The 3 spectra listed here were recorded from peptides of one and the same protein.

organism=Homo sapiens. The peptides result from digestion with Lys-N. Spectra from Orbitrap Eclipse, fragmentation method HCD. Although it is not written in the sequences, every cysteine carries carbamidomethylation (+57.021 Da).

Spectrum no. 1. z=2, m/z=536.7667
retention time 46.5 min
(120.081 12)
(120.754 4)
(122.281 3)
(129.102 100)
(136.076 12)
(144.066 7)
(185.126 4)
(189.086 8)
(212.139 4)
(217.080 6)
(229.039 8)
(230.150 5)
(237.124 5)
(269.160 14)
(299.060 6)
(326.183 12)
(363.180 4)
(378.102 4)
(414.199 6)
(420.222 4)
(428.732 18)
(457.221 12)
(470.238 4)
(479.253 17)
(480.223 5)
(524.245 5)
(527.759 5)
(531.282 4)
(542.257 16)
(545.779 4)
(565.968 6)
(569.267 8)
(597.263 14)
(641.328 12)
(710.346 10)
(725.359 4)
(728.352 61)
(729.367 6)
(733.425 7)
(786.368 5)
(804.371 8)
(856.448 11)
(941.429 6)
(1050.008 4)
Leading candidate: DTKSVSEGHL (high)
Peak annotations: [(728.352, "y7+"), (428.732, "y8++"), (479.253, "y9++"), (542.257, "y5+"), (269.160, "y2+"), (326.183, "y3+"), (641.328, "y6+"), (856.448, "y8+"), (710.346, "y7-H2O+"), (804.371, "b8+"), (189.086, "a2+"), (414.199, "b4-H2O+"), (941.429, "b9+"), (217.080, "b2+"), (786.368, "b8-H2O+"), (527.759, "prec-H2O++"), (524.245, "y5-H2O+"), (230.150, "TK internal"), (531.282, "b5+"), (420.222, "y8-NH3++"), (212.139, "TK-H2O internal")]

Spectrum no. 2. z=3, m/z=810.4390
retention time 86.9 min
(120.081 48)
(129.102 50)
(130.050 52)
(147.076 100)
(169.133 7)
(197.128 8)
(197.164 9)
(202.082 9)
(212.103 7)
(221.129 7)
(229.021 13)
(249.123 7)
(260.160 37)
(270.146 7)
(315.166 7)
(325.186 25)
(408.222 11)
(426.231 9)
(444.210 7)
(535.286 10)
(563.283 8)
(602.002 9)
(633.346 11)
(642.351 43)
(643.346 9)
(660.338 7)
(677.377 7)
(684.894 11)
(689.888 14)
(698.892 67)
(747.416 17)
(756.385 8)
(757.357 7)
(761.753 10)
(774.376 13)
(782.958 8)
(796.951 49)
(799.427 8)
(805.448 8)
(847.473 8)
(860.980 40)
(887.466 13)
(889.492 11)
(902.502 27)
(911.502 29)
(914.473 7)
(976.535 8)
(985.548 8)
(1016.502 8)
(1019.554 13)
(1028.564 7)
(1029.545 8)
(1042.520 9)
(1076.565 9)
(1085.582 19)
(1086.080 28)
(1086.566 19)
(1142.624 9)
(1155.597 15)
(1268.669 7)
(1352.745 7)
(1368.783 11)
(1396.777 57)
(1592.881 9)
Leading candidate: KLLEGEENRITIPVQTFSNLQ (high)
Peak annotations: [(147.076, "y1+"), (698.892, "b12++"), (1396.777, "b12+"), (130.050, "y1-NH3+"), (796.951, "b14++"), (120.081, "F immonium"), (642.351, "b11++"), (860.980, "b15++"), (260.160, "y2+"), (911.502, "b16++"), (1086.080, "b19++ 13C"), (902.502, "b16-H2O++"), (325.186, "PVQ internal"), (1085.582, "b19++"), (747.416, "b13++"), (689.888, "b12-H2O++"), (1019.554, "b18-H2O++"), (633.346, "b11-H2O++"), (1368.783, "a12+"), (535.286, "b9++"), (1076.565, "b19-H2O++"), (1592.881, "b14+"), (202.082, "SN internal"), (426.231, "PVQT internal"), (799.427, "b7+"), (1016.502, "y9-NH3+"), (197.128, "PV internal"), (976.535, "b17-NH3++"), (169.133, "b3-H2O++"), (249.123, "TF internal"), (315.166, "SNL internal"), (1028.564, "b18++"), (444.210, "y4-NH3+"), (221.129, "TF-CO internal"), (660.338, "PVQTFS internal")]

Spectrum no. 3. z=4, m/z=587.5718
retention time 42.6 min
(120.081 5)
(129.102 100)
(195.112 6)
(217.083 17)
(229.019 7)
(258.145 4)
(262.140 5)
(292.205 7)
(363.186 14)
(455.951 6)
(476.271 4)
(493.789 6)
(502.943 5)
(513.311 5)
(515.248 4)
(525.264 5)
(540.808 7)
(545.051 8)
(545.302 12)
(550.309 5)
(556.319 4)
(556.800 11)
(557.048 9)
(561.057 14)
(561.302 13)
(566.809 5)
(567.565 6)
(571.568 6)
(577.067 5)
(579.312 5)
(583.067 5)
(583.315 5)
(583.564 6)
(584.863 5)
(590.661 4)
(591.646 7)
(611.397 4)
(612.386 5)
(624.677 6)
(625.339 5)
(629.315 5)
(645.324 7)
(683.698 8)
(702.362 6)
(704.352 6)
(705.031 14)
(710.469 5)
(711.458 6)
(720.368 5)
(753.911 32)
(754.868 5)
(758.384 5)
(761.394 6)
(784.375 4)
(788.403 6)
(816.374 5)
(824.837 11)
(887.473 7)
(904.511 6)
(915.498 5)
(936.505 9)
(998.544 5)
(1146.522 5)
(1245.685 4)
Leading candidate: KRN(+0.98)IVVKTVEM(+15.99)RDGEVIKES (fairly high)
Peak annotations: [(217.083, "y2-H2O+"), (363.186, "y3+"), (936.505, "b16++"), (591.646, "b15+++"), (704.352, "y12++"), (711.458, "b6+"), (761.394, "y7+"), (624.677, "b16+++"), (583.564, "prec-NH3++++ 13C"), (583.315, "prec-NH3++++"), (513.311, "b4+"), (579.312, "y15+++"), (583.067, "prec-H2O++++"), (754.868, "y13++"), (612.386, "b5+"), (584.863, "b10++"), (476.271, "y4+")]

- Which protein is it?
  Glial fibrillary acidic protein (GFAP, P14136).

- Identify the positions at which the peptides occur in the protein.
  KLLEGEENRITIPVQTFSNLQ (368-388), DTKSVSEGHL (395-404), KRNIVVKTVEMRDGEVIKES (405-424).

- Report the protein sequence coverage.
  Of 432 residues, they cover 51 (12%).